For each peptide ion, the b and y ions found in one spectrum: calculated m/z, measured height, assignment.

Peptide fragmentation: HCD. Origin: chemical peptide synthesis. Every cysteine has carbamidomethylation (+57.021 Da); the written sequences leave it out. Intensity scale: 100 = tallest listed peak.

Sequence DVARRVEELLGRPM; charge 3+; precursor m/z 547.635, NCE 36
(150.058 : 9) y1
(215.103 : 26) b2
(247.111 : 100) y2
(287.163 : 9) y5^2
(299.675 : 30) b5^2
(349.209 : 9) b6^2
(413.730 : 48) b7^2
(460.234 : 74) y4
(478.251 : 57) b8^2
(534.793 : 26) b9^2
(573.318 : 74) y5
(591.336 : 22) b10^2
(600.332 : 13) y10^2
(619.846 : 17) b11^2
(686.402 : 35) y6
(697.897 : 9) b12^2
(815.444 : 22) y7

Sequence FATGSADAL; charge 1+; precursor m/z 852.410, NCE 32
(132.102 : 7) y1
(203.139 : 24) y2
(219.113 : 100) b2
(318.166 : 15) y3
(320.160 : 45) b3
(377.182 : 25) b4
(464.214 : 39) b5
(476.235 : 10) y5
(533.257 : 13) y6
(535.251 : 20) b6
(634.304 : 36) y7
(650.278 : 64) b7
(705.341 : 5) y8
(721.315 : 27) b8

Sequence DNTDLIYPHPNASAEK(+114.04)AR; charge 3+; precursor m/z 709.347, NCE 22
(230.077 : 19) b2
(331.125 : 7) b3
(446.152 : 14) b4
(529.273 : 6) y9^2
(559.236 : 14) b5
(597.802 : 19) y10^2
(617.337 : 1) y4
(646.329 : 43) y11^2
(672.320 : 7) b6
(727.860 : 100) y12^2
(784.402 : 81) y13^2
(835.383 : 2) b7
(840.944 : 46) y14^2
(898.458 : 52) y15^2
(948.982 : 45) y16^2
(960.486 : 1) y8
(1057.538 : 10) y9
(1291.650 : 3) y11

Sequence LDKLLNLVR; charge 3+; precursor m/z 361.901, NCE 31
(175.119 : 47) y1
(229.118 : 5) b2
(274.187 : 43) y2
(357.213 : 28) b3
(387.271 : 43) y3
(428.292 : 8) y7^2
(470.297 : 20) b4
(485.806 : 4) y8^2
(501.314 : 63) y4
(583.381 : 3) b5
(614.398 : 100) y5
(697.424 : 1) b6
(727.482 : 92) y6

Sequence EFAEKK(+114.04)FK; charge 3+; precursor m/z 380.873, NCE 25
(147.113 : 13) y1
(277.118 : 2) b2
(294.181 : 11) y2
(332.711 : 15) y4^2
(397.232 : 15) y5^2
(432.751 : 100) y6^2
(506.285 : 15) y7^2
(536.319 : 12) y3
(664.414 : 12) y4
(793.457 : 3) y5

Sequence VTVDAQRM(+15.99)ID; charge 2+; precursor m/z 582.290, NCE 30
(134.045 : 3) y1
(201.123 : 87) b2
(247.129 : 8) y2
(375.184 : 2) y6^2
(385.711 : 6) b7^2
(394.164 : 3) y3
(415.219 : 11) b4
(459.229 : 26) b8^2
(482.232 : 14) y8^2
(486.256 : 8) b5
(515.771 : 2) b9^2
(532.756 : 5) y9^2
(550.265 : 23) y4
(614.314 : 6) b6
(678.324 : 24) y5
(749.361 : 42) y6
(770.416 : 5) b7
(864.388 : 100) y7
(917.451 : 13) b8
(963.456 : 78) y8
(1064.504 : 26) y9

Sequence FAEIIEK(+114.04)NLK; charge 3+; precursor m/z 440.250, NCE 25
(147.113 : 26) y1
(219.113 : 74) b2
(260.197 : 11) y2
(308.692 : 6) y4^2
(348.155 : 70) b3
(373.214 : 7) y5^2
(374.240 : 30) y3
(429.756 : 43) y6^2
(461.239 : 53) b4
(486.298 : 29) y7^2
(550.819 : 21) y8^2
(574.324 : 12) b5
(586.338 : 34) y9^2
(616.378 : 64) y4
(703.366 : 2) b6
(745.420 : 100) y5
(858.504 : 68) y6
(971.588 : 17) y7
(1059.547 : 2) b8

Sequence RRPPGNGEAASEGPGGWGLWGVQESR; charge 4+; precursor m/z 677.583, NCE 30
(175.119 : 5) y1
(262.151 : 14) y2
(313.210 : 2) b2
(391.194 : 8) y3
(427.209 : 2) b13^3
(431.214 : 17) y7^2
(432.725 : 3) b8^2
(468.244 : 2) b9^2
(478.568 : 4) b15^3
(487.756 : 1) y8^2
(497.575 : 1) b16^3
(503.762 : 10) b10^2
(519.252 : 23) y4
(547.279 : 8) b11^2
(559.601 : 5) b17^3
(578.608 : 27) b18^3
(611.800 : 23) b12^2
(616.303 : 3) b19^3
(618.321 : 15) y5
(640.311 : 42) b13^2
(675.342 : 100) y6
(678.329 : 47) b20^3
(697.337 : 6) b21^3
(714.855 : 4) y13^2
(717.348 : 19) b15^2
(743.365 : 1) y14^2
(745.858 : 84) b16^2
(838.898 : 15) b17^2
(861.421 : 81) y7
(864.443 : 1) b8
(867.409 : 85) b18^2
(923.951 : 58) b19^2
(974.505 : 15) y8
(1016.990 : 1) b20^2
(1031.527 : 34) y9
(1045.501 : 7) b21^2
(1217.606 : 4) y10
(1274.628 : 1) y11

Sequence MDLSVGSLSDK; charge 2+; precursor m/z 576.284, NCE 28
(147.113 : 5) y1
(247.075 : 82) b2
(262.140 : 4) y2
(349.172 : 12) y3
(360.159 : 23) b3
(447.191 : 12) b4
(453.251 : 6) y9^2
(462.256 : 6) y4
(546.259 : 2) b5
(549.288 : 11) y5
(606.309 : 90) y6
(705.378 : 53) y7
(792.410 : 100) y8
(905.494 : 63) y9
(1020.521 : 44) y10